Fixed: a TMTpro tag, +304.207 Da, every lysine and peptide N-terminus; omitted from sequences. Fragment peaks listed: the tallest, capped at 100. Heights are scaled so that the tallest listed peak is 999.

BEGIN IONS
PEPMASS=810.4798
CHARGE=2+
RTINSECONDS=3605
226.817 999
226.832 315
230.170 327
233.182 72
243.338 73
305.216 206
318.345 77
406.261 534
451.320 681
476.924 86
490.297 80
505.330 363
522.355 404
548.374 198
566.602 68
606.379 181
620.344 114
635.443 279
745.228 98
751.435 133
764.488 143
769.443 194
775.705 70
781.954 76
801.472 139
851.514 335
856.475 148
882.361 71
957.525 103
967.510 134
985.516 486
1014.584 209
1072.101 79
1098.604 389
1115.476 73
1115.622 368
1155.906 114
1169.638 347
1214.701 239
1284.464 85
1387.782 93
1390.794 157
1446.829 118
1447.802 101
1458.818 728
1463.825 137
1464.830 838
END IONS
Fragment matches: y1 (451.320), y2 (522.355), y3 (635.443), y4 (764.488), y5 (851.514), y6 (1014.584), y7 (1115.622), y8 (1214.701), b1 (406.261), b2 (505.330), b3 (606.379), b4 (769.443), b5 (856.475), b6 (985.516), b7 (1098.604), b8 (1169.638), b4-H2O (751.435), b6-H2O (967.510), a6 (957.525), parent-H2O^2 (801.472), intact tag (305.216)
First choice: TVTYSELAK
Chance of being right: 0.99
Other contenders: nothing close
PTMs: only the fixed ones | Monoisotopic mass: 1618.9427 Da | Mass error: +1.4 ppm | Bonds covered: 8 of 8 | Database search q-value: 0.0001 | Taxon: Bdellovibrio bacteriovorus | Order not fixed by the main ion series: none

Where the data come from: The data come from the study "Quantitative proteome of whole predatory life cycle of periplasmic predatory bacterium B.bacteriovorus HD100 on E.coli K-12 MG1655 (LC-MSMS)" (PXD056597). Sampled organism(s): Bdellovibrio bacteriovorus HD100. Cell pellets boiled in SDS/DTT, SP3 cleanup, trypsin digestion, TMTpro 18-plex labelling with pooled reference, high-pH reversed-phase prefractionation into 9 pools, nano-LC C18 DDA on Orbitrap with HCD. Sample details: strain: HD100 and K-12 MG1655; material: cell pellet; genotype: wild type; medium: Ca/HEPES buffer. The protein sample was treated with trypsin for digestion. What were the spectra measured on? Orbitrap Fusion Lumos.